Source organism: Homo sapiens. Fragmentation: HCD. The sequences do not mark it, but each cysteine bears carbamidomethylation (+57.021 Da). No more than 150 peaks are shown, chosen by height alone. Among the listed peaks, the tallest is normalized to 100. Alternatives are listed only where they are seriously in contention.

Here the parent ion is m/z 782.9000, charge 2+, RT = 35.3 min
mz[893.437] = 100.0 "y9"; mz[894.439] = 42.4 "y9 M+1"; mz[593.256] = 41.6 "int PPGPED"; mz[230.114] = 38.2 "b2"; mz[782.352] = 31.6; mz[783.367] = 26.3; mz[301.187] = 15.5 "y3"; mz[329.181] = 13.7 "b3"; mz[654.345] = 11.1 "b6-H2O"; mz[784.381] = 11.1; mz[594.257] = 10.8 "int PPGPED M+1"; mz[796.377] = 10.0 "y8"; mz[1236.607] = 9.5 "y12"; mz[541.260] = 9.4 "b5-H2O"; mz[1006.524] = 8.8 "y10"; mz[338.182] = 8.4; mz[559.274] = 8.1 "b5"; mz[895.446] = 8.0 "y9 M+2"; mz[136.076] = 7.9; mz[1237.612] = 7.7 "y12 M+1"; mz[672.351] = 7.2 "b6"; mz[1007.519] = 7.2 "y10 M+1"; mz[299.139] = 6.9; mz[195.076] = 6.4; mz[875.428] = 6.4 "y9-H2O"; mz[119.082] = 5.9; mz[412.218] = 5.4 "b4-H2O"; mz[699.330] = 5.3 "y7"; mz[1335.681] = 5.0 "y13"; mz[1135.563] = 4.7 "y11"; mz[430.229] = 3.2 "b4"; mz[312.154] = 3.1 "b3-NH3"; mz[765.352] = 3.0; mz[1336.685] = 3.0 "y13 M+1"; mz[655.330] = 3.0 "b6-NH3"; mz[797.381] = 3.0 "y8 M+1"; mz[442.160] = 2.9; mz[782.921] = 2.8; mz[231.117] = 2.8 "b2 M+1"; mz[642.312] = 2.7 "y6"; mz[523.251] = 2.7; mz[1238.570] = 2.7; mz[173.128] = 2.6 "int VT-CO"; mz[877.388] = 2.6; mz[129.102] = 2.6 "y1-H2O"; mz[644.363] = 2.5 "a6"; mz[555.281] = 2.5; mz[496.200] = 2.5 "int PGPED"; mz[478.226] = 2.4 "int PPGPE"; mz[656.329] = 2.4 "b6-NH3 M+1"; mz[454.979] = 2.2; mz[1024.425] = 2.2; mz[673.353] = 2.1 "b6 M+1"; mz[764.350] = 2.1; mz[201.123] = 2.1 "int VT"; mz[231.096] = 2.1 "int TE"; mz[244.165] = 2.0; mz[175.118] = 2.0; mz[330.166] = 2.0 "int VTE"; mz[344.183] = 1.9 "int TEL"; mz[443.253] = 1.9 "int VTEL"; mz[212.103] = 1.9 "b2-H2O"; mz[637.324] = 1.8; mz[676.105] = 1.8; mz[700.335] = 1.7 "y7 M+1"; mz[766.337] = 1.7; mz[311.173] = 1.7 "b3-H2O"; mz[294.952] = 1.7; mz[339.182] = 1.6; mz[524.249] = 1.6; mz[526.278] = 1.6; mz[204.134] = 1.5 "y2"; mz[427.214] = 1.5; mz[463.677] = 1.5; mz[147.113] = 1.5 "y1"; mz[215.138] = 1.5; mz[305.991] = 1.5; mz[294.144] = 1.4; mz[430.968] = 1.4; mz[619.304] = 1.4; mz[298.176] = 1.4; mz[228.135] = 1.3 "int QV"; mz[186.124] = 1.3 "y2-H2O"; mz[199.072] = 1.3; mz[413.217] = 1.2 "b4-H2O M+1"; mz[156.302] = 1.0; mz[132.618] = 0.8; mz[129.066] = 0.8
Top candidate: TQVTELPPGPEDPGK [0.99]
PTMs: none; Theoretical neutral mass: 1563.7781 Da; Error: +4.7 ppm; Organism: Homo sapiens